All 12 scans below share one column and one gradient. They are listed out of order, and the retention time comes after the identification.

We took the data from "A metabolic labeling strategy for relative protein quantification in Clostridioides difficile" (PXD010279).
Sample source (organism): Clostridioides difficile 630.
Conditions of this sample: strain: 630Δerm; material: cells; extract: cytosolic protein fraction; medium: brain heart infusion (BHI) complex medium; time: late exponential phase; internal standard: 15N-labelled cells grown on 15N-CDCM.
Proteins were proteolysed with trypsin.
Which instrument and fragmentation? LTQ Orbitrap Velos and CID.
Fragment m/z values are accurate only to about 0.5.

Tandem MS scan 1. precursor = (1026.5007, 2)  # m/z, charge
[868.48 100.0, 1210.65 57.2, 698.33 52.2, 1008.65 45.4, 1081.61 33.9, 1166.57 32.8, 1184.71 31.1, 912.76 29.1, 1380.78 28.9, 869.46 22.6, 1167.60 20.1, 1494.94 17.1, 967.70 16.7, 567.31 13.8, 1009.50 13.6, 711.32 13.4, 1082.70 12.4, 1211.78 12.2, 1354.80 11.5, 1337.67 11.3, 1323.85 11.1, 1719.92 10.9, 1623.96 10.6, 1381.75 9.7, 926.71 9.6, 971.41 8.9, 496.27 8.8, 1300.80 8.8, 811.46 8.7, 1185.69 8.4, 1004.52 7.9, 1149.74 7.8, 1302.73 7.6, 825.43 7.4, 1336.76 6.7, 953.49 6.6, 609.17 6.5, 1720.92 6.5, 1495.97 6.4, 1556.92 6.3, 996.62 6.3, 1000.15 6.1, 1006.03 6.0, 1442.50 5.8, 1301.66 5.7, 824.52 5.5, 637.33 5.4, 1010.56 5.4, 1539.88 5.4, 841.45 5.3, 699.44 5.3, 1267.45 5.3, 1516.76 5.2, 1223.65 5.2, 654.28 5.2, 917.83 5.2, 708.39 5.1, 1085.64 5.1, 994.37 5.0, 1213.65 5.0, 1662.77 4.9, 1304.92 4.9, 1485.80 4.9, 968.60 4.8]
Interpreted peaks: 496.27 is y4+ | 567.31 is y5+ | 654.28 is b6-H2O+ | 698.33 is y6+ | 699.44 is y6+ isotope | 711.32 is b7-H2O+ | 811.46 is y7+ | 824.52 is b8-H2O+ | 825.43 is b8-NH3+ | 868.48 is y8+ | 869.46 is y8+ isotope | 926.71 is y17++ | 967.70 is y9+ | 968.60 is y9+ isotope | 971.41 is b9+ | 1081.61 is y10+ | 1082.70 is y10+ isotope | 1085.64 is b10+ | 1166.57 is b11-H2O+ | 1184.71 is b11+ | 1185.69 is b11+ isotope | 1210.65 is y11+ | 1211.78 is y11+ isotope | 1213.65 is a12+ | 1223.65 is b12-H2O+ | 1323.85 is y12+ | 1336.76 is b13-H2O+ | 1337.67 is b13-NH3+ | 1354.80 is b13+ | 1380.78 is y13+ | 1381.75 is y13+ isotope | 1485.80 is b14+ | 1494.94 is y14+ | 1495.97 is y14+ isotope | 1539.88 is b15-NH3+ | 1556.92 is b15+ | 1623.96 is y15+ | 1719.92 is b16+
Proposed sequence: EALDENGLENVGIMAYSVK (near certain, 99%)
RT (min): 69.5

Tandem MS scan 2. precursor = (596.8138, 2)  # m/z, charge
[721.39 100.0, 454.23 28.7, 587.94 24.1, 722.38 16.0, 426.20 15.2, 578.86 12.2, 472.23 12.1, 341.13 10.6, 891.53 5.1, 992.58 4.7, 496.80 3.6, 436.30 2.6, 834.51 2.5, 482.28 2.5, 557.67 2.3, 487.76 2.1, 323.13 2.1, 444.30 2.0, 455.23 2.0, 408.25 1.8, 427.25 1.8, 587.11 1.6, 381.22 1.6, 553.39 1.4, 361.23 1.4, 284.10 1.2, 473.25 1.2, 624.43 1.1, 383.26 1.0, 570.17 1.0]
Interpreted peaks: 341.13 is b4-H2O+ | 381.22 is y3+ | 454.23 is b5-H2O+ | 455.23 is b5-H2O+ isotope | 472.23 is b5+ | 473.25 is b5+ isotope | 482.28 is y4+ | 487.76 is y10-H2O++ | 496.80 is y10++ | 587.94 is prec-H2O++ | 721.39 is y7+ | 722.38 is y7+ isotope | 834.51 is y8+ | 891.53 is y9+ | 992.58 is y10+
Proposed sequence: EATGLPAATSFK (near certain, 99%)
RT (min): 41.3

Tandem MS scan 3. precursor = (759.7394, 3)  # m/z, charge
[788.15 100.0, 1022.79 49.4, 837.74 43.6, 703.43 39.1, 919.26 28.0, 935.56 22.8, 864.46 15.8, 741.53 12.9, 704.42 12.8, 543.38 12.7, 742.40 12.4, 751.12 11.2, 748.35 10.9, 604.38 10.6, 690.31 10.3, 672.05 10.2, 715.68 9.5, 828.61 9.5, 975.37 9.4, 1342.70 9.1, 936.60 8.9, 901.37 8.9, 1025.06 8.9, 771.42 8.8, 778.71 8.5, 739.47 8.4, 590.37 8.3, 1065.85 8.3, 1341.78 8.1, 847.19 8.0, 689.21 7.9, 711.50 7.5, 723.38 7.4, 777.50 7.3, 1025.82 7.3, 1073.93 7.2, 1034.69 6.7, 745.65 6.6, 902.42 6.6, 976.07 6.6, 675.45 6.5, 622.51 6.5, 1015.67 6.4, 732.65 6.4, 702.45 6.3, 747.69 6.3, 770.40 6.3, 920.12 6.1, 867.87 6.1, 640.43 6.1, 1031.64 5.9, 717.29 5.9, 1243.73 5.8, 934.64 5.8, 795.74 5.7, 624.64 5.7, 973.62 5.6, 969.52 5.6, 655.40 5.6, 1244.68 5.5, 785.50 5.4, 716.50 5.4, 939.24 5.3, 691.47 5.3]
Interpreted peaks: 543.38 is y5+ | 604.38 is b5+ | 672.05 is b12++ | 675.45 is a6+ | 690.31 is y6+ | 691.47 is y6+ isotope | 703.43 is b6+ | 704.42 is b6+ isotope | 739.47 is y14++ | 751.12 is b14++ | 777.50 is y7+ | 788.15 is y15++ | 828.61 is y16-H2O++ | 837.74 is y16++ | 864.46 is y8+ | 901.37 is b8+ | 919.26 is y17++ | 935.56 is y9+ | 936.60 is y9+ isotope | 975.37 is y18++ | 1022.79 is b19++ | 1025.06 is y19++ | 1034.69 is y10+ | 1342.70 is b12+
Proposed sequence: IDVLYVPTDNLVASSM[Oxidation]PIVSK (near certain, 99%)
RT (min): 69.8

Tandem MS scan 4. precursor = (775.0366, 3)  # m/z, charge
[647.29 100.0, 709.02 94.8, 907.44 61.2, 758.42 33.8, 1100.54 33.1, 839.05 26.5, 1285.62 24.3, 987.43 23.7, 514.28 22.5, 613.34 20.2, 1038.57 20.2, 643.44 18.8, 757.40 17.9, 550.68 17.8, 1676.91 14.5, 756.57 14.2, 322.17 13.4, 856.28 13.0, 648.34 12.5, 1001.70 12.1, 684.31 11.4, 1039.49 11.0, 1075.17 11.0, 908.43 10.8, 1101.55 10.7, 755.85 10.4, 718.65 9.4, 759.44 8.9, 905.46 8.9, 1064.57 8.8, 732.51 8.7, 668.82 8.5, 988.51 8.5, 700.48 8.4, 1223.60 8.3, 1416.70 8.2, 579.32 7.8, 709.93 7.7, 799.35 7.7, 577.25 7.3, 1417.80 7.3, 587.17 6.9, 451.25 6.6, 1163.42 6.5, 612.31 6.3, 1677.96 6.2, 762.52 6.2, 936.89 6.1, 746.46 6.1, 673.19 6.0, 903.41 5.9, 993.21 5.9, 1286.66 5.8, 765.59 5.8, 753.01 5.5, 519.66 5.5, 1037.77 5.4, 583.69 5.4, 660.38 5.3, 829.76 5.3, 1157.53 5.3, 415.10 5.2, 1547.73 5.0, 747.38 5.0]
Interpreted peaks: 322.17 is y2+ | 415.10 is b4+ | 451.25 is y3+ | 514.28 is b5+ | 519.66 is y8++ | 550.68 is b11++ | 579.32 is b12++ | 583.69 is y9++ | 612.31 is y10++ | 613.34 is b6+ | 643.44 is b13++ | 647.29 is y5+ | 648.34 is y5+ isotope | 668.82 is y11++ | 684.31 is b7+ | 709.02 is b14++ | 758.42 is y6-H2O+ | 759.44 is y6-H2O+ isotope | 765.59 is b15-H2O++ | 799.35 is b8+ | 839.05 is b16++ | 856.28 is b9+ or y15++ | 905.46 is y16++ | 907.44 is y7+ | 908.43 is y7+ isotope | 936.89 is b18++ | 987.43 is b10+ | 988.51 is b10+ isotope | 1001.70 is b19++ | 1038.57 is y8+ | 1039.49 is y8+ isotope | 1075.17 is b20++ | 1100.54 is b11+ | 1101.55 is b11+ isotope | 1157.53 is b12+ | 1223.60 is y10+ | 1285.62 is b13+ | 1286.66 is b13+ isotope | 1416.70 is b14+ | 1417.80 is b14+ isotope | 1547.73 is b15+
Proposed sequence: SPVMVVADGMIGQMMEPVEFR (near certain, 99%)
RT (min): 76.8

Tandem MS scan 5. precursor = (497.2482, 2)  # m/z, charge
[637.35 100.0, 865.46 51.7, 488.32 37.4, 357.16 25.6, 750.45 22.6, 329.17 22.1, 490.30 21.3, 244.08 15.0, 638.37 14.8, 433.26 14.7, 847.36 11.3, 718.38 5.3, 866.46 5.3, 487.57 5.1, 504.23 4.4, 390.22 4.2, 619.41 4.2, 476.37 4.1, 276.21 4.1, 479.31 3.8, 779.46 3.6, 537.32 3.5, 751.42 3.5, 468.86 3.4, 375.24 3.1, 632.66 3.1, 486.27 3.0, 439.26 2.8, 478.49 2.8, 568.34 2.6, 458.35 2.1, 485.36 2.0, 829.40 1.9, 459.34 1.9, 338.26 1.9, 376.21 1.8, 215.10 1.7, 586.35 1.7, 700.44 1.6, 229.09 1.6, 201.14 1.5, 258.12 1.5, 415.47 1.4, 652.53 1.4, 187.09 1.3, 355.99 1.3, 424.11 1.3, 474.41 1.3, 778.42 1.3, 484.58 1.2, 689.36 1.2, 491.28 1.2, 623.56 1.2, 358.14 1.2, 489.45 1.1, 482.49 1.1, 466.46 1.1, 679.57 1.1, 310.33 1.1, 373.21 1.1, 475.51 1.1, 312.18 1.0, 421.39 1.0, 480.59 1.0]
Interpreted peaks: 244.08 is b3+ | 276.21 is y2+ | 329.17 is a4+ | 357.16 is b4+ | 358.14 is b4+ isotope | 375.24 is y3+ | 433.26 is y7++ | 468.86 is y8++ | 476.37 is a5+ | 486.27 is b5-H2O+ | 488.32 is prec-H2O++ | 490.30 is y4+ | 491.28 is y4+ isotope | 504.23 is b5+ | 637.35 is y5+ | 638.37 is y5+ isotope | 718.38 is b7+ | 750.45 is y6+ | 751.42 is y6+ isotope | 847.36 is b8+ | 865.46 is y7+ | 866.46 is y7+ isotope
Proposed sequence: GADLFDVEK (near certain, 99%)
RT (min): 50.4

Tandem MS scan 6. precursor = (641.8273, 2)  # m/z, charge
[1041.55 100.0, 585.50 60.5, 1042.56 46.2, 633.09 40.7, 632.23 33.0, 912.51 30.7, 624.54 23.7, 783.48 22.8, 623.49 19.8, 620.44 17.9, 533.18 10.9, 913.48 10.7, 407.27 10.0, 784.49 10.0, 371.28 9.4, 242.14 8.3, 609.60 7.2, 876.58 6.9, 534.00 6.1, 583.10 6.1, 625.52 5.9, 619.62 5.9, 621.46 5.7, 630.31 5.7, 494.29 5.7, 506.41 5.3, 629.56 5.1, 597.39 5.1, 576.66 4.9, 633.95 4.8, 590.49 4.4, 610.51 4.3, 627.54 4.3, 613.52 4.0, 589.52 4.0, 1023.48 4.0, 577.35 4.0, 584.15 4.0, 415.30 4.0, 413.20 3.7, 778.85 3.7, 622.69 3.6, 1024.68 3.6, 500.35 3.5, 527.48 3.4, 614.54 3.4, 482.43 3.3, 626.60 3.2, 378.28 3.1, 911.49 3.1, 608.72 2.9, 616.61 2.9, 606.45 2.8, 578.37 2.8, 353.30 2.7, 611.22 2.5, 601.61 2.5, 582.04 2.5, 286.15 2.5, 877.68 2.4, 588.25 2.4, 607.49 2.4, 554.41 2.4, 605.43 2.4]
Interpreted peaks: 242.14 is b2+ | 353.30 is b3-H2O+ | 371.28 is b3+ | 407.27 is y3+ | 482.43 is b4-H2O+ | 500.35 is b4+ | 506.41 is y4+ | 585.50 is y9++ | 620.44 is y5+ | 621.46 is y5+ isotope | 633.09 is prec-H2O++ | 783.48 is y6+ | 784.49 is y6+ isotope | 876.58 is b7+ | 877.68 is b7+ isotope | 912.51 is y7+ | 913.48 is y7+ isotope | 1023.48 is y8-H2O+ | 1041.55 is y8+ | 1042.56 is y8+ isotope
Proposed sequence: IKEEYNVTMR (near certain, 99%)
RT (min): 40.6

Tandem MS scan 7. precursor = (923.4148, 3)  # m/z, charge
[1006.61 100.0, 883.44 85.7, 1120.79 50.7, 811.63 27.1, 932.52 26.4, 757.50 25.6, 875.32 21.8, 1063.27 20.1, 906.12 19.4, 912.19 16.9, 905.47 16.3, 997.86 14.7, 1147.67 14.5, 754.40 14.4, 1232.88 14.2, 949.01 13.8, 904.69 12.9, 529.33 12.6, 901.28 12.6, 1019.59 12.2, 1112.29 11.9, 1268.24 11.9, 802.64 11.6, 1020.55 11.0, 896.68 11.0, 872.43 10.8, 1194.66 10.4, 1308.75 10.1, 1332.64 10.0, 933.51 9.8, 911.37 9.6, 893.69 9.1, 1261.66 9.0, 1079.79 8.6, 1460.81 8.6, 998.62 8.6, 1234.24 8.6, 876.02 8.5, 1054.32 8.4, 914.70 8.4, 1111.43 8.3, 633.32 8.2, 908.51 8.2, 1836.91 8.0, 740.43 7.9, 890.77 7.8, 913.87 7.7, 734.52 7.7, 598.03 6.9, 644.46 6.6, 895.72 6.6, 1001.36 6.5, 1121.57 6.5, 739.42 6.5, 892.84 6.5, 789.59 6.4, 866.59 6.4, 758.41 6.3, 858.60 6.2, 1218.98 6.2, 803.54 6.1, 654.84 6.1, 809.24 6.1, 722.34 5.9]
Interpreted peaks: 529.33 is b5+ | 598.03 is y11++ | 644.46 is b6+ | 654.84 is y12++ | 734.52 is y7+ | 739.42 is b7-H2O+ | 740.43 is b7-NH3+ | 754.40 is y14++ | 757.50 is b7+ | 758.41 is b7+ isotope | 802.64 is y15-H2O++ | 811.63 is y15++ | 866.59 is y16-H2O++ | 872.43 is b8+ | 914.70 is y9-H2O+ | 932.52 is y9+ | 933.51 is y9+ isotope | 949.01 is y17++ | 1006.61 is y18++ | 1019.59 is b9+ | 1054.32 is y19-H2O++ | 1063.27 is y19++ | 1079.79 is y10+ | 1120.79 is y20++ | 1147.67 is b10+ | 1194.66 is y11+ | 1232.88 is b22++ | 1234.24 is y22++ | 1261.66 is b11+ | 1268.24 is b23++ | 1308.75 is y12+ | 1332.64 is b12+ | 1460.81 is b13+ | 1836.91 is b16+
Proposed sequence: DGENIDIDFQNAQNDM[Oxidation]PTTQSIASK (near certain, 99%)
RT (min): 57.8

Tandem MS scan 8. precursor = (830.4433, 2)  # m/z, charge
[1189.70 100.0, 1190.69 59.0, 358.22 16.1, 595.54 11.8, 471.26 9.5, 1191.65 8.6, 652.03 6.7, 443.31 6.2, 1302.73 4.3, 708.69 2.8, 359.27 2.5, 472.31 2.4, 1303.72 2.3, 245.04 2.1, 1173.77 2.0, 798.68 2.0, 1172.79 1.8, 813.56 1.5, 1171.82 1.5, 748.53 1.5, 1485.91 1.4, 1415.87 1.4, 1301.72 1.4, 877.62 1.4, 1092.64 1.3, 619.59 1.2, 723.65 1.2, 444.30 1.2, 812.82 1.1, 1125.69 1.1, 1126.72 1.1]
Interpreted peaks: 358.22 is b3+ | 359.27 is y3+ | 443.31 is a4+ | 471.26 is b4+ | 472.31 is b4+ isotope | 595.54 is y10++ | 652.03 is y11++ | 708.69 is y12++ | 748.53 is y6+ | 1189.70 is y10+ | 1190.69 is y10+ isotope | 1301.72 is b11+ | 1302.73 is y11+ | 1303.72 is y11+ isotope | 1485.91 is b13+
Proposed sequence: MLLIPTNEELM[Oxidation]IAR (near certain, 99%)
RT (min): 66.5

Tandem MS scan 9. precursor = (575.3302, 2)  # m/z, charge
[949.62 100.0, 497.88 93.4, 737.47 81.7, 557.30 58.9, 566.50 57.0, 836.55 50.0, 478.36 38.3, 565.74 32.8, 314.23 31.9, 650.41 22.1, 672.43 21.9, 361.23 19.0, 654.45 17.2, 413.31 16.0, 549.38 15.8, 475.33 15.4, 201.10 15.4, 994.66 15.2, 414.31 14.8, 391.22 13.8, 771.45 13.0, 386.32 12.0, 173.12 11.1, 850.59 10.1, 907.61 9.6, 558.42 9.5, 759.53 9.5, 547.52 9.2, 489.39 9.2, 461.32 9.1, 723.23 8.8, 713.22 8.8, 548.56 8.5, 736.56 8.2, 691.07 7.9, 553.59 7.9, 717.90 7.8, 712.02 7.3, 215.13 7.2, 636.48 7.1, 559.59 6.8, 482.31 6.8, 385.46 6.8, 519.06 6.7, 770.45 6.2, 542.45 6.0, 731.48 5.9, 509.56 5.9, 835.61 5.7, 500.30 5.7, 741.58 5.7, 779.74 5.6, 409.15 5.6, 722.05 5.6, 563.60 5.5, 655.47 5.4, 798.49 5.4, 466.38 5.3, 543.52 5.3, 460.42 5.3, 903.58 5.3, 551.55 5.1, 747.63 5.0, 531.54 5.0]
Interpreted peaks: 173.12 is a2+ | 201.10 is b2+ | 314.23 is b3+ | 385.46 is a4+ | 391.22 is y3+ | 413.31 is b4+ | 461.32 is y4-NH3+ | 475.33 is y9++ | 478.36 is y4+ | 482.31 is b5-H2O+ | 500.30 is b5+ | 549.38 is y5+ | 566.50 is prec-H2O++ | 650.41 is y6+ | 654.45 is b7-H2O+ | 672.43 is b7+ | 731.48 is a8+ | 737.47 is y7+ | 741.58 is b8-H2O+ | 759.53 is b8+ | 836.55 is y8+ | 949.62 is y9+
Proposed sequence: TVIVSTASPFK (near certain, 99%)
RT (min): 44.0

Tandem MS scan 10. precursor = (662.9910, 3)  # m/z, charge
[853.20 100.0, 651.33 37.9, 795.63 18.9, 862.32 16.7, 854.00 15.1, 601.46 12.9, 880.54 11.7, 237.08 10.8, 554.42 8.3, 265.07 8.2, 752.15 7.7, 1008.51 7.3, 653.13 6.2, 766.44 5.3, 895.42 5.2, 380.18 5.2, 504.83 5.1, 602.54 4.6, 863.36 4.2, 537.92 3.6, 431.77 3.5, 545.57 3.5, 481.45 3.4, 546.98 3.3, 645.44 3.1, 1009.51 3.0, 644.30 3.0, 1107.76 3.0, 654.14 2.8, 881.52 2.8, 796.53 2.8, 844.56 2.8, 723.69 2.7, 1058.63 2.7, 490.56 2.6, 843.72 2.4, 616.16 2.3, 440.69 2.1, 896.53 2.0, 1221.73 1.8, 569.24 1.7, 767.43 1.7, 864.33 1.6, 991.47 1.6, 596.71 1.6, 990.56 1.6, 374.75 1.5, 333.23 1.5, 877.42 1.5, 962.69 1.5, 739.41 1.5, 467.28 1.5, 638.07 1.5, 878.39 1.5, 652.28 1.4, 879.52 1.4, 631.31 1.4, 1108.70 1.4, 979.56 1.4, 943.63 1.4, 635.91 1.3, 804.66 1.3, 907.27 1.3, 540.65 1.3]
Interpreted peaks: 237.08 is a2+ | 265.07 is b2+ | 380.18 is b3+ | 440.69 is y7++ | 504.83 is b10++ | 537.92 is y9-H2O++ | 546.98 is y9++ | 554.42 is b11++ | 766.44 is y6+ | 767.43 is y6+ isotope | 795.63 is y15-H2O++ | 853.20 is y16-H2O++ | 862.32 is y16++ or y7-H2O+ | 880.54 is y7+ | 881.52 is y7+ isotope | 895.42 is b9+ | 896.53 is b9+ isotope | 1008.51 is b10+ | 1009.51 is b10+ isotope
Proposed sequence: TYDSGNTGVLVNTPVM[Oxidation]FR (near certain, 99%)
RT (min): 56.9

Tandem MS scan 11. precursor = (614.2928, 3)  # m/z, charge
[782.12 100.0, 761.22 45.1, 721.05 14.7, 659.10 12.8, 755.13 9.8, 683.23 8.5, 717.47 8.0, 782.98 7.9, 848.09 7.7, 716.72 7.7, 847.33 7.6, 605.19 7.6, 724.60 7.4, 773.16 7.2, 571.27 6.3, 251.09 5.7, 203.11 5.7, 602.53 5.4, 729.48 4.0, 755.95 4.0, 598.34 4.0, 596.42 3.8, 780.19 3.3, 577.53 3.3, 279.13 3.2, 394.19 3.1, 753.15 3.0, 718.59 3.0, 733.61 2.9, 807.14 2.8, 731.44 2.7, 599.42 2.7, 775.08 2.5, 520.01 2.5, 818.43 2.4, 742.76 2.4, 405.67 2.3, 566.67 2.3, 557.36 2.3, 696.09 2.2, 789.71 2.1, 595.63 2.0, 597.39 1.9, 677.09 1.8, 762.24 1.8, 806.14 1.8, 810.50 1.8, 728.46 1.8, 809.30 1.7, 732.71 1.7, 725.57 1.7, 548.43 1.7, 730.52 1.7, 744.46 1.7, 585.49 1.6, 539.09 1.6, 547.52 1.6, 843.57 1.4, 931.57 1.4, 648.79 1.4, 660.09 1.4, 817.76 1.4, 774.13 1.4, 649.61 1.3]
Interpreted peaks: 251.09 is a2+ | 279.13 is b2+ | 394.19 is b3+ | 405.67 is y7++ | 520.01 is y9++ | 577.53 is y10++ | 602.53 is y5+ | 659.10 is y11++ | 724.60 is y12++ | 782.12 is y13++
Proposed sequence: FMDMYDLDAHVDKIK (near certain, 99%)
RT (min): 79.7

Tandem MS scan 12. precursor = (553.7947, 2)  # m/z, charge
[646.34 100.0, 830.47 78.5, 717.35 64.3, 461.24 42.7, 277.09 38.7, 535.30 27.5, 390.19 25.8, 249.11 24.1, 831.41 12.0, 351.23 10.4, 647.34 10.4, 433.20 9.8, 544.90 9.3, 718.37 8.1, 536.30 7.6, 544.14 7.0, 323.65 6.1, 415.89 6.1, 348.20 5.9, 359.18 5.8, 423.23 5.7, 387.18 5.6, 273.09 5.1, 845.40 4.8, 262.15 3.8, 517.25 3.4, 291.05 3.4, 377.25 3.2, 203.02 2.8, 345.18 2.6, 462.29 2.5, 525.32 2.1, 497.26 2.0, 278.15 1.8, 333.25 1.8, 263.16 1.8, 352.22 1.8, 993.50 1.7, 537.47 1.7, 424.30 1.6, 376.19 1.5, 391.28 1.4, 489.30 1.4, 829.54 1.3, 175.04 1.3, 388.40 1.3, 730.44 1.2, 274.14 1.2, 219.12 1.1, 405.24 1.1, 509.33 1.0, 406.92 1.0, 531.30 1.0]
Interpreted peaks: 249.11 is a2+ | 262.15 is y2+ | 277.09 is b2+ | 323.65 is y6++ | 377.25 is y3+ | 390.19 is b3+ | 391.28 is b3+ isotope | 415.89 is y8++ | 433.20 is a4+ | 461.24 is b4+ | 462.29 is b4+ isotope | 497.26 is y9++ | 544.90 is prec-H2O++ | 646.34 is y6+ | 647.34 is y6+ isotope | 717.35 is y7+ | 718.37 is y7+ isotope | 730.44 is b7+ | 830.47 is y8+ | 831.41 is y8+ isotope | 845.40 is b8+
Proposed sequence: LYIAPTADSR (near certain, 99%)
RT (min): 34.1